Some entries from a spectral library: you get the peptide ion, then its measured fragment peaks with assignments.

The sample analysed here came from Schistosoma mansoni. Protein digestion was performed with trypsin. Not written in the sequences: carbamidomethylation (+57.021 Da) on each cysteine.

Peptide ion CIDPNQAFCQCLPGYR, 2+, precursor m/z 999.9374
138.055 : 676
147.096 : 326
148.859 : 361
155.118 : 327
170.598 : 328
175.119 : 1310 <y(1)>
204.086 : 336
212.103 : 970 <int PN>
212.578 : 370
229.101 : 371
246.127 : 4311 <a(2)>
253.324 : 341
270.334 : 352
274.122 : 488 <b(2)>
289.100 : 401
323.135 : 564
330.500 : 381
340.161 : 2326 <int PNQ>
389.150 : 1833 <b(3)>
392.504 : 879
392.541 : 1533
411.199 : 1053 <int PNQA>
416.304 : 391
492.257 : 9999 <y(4)>
529.725 : 416
605.341 : 734 <y(5)>
765.372 : 897 <y(6)>
893.427 : 657 <y(7)>
954.466 : 589
1053.462 : 3584 <y(8)>
1200.530 : 9135 <y(9)>
1271.568 : 5732 <y(10)>
1382.595 : 1750 <y(11)-NH3>
1399.609 : 2624
1469.226 : 812
1513.663 : 765 <y(12)>
1570.152 : 8622
1570.337 : 2037
1610.720 : 4685 <y(13)>
1876.263 : 1010
Conf.: 99%

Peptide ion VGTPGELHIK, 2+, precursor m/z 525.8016
74.061 : 4585 <immonium T>
84.045 : 2137 <immonium E-H2O>
84.081 : 3952 <immonium K-NH3>
86.097 : 3388 <immonium L/I>
110.072 : 1387 <immonium H>
113.071 : 810
129.102 : 2754 <a(2)>
130.086 : 1805 <y(1)-NH3>
136.076 : 913
147.113 : 2385 <y(1)>
153.102 : 703
155.082 : 642 <int PG>
157.097 : 3215 <b(2)>
159.076 : 920 <int GT>
199.208 : 915
212.139 : 1222
213.123 : 766
238.119 : 487
251.150 : 1662 <int LH>
258.145 : 1001 <b(3)>
260.197 : 992 <y(2)>
364.235 : 380 <int LHI>
397.208 : 470 <int PGEL>
397.257 : 1644 <y(3)>
437.215 : 916 <int GELH>
506.273 : 1372
510.340 : 1233 <y(4)>
522.305 : 426
534.267 : 4641 <int PGELH>
550.299 : 961
617.304 : 431
619.353 : 427
622.355 : 376 <y(5)-NH3>
639.382 : 738 <y(5)>
647.351 : 3435 <int PGELHI>
674.329 : 412
696.404 : 6093 <y(6)>
748.397 : 415
793.456 : 9999 <y(7)>
951.524 : 1180 <y(9)>
Conf.: 99%

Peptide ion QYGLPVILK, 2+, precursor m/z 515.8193
72.080 : 890 <immonium V>
80.475 : 401
80.478 : 456
84.045 : 1069 <immonium Q-NH3>
84.081 : 1431 <immonium K-NH3>
86.097 : 9999 <immonium L/I>
101.071 : 530 <a(1)>
102.055 : 561
110.071 : 481
120.081 : 1023
129.102 : 1622 <y(1)-H2O>
130.086 : 745 <y(1)-NH3>
136.076 : 1117 <immonium Y>
143.118 : 445
147.113 : 1559 <y(1)>
169.133 : 588 <int PV-CO>
175.119 : 284
197.129 : 1484 <int PV>
204.135 : 439
228.134 : 416
246.124 : 648
247.108 : 1615
260.197 : 1478 <y(2)>
264.134 : 565 <a(2)>
275.103 : 533 <b(2)-NH3>
310.213 : 1539 <int LPV>
317.219 : 463
367.235 : 365 <int GLPV>
373.281 : 741 <y(3)>
416.230 : 256
423.297 : 505 <int LPVI>
444.224 : 1377 <b(4)-H2O>
541.278 : 389 <b(5)-H2O>
569.403 : 3691 <y(5)>
577.374 : 418
612.350 : 245
640.346 : 2265 <b(6)-H2O>
739.505 : 987 <y(7)>
753.428 : 1128 <b(7)-H2O>
772.397 : 280
Conf.: 99%

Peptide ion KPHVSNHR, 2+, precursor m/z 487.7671
69.070 : 330
84.081 : 4050 <immonium K-NH3>
92.408 : 491
98.984 : 693
110.072 : 2054 <immonium H>
110.379 : 348
111.117 : 342
129.102 : 948
139.124 : 2008
149.023 : 9999
165.138 : 413
166.061 : 670
166.525 : 370
175.119 : 2035 <y(1)>
176.045 : 449
205.085 : 736
208.953 : 617
209.079 : 386
209.114 : 471
209.139 : 485
211.060 : 391
226.155 : 1106 <b(2)>
235.119 : 2087
240.960 : 2076
258.971 : 561
301.140 : 9311
330.549 : 414
334.947 : 2353
352.956 : 2247
359.031 : 721
367.186 : 559
375.192 : 3545 <y(6)++>
415.746 : 532
513.253 : 2431 <y(4)>
612.321 : 4047 <y(5)>
749.378 : 2057 <y(6)>
846.421 : 2751 <y(7)>
848.016 : 729
881.950 : 740
891.588 : 755
Conf.: 99%

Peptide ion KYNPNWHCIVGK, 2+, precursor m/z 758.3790
110.071 : 2600 <immonium H>
120.081 : 2373
129.102 : 9999 <y(1)-H2O>
130.086 : 1485 <y(1)-NH3>
136.076 : 2546 <immonium Y>
147.113 : 2658 <y(1)>
159.092 : 1472 <immonium W>
175.118 : 1799
186.123 : 1256 <y(2)-H2O>
198.123 : 1218
199.180 : 1232
204.134 : 4484 <y(2)>
212.102 : 1526 <int NP>
227.175 : 2651
274.119 : 1016 <int CI>
274.152 : 1235 <b(2)-H2O>
298.096 : 1165 <int HC>
299.062 : 1229
303.202 : 2951 <y(3)>
319.160 : 1572
340.259 : 1180
361.186 : 2447
388.197 : 1474 <b(3)-H2O>
389.180 : 1363 <b(3)-NH3>
406.208 : 1350 <b(3)>
418.228 : 1531
535.239 : 1193 <int PNWH>
576.318 : 1454 <y(5)>
695.267 : 1470 <int PNWHC>
713.377 : 2085 <y(6)>
808.356 : 1276 <int PNWHCI>
907.423 : 1545
912.443 : 1972 <a(7)>
940.438 : 3110 <b(7)>
957.461 : 1045
1009.459 : 2556
1072.475 : 3181 <a(8)>
1100.471 : 4668 <b(8)>
1110.550 : 4431 <y(9)>
1185.554 : 1221
Conf.: 99%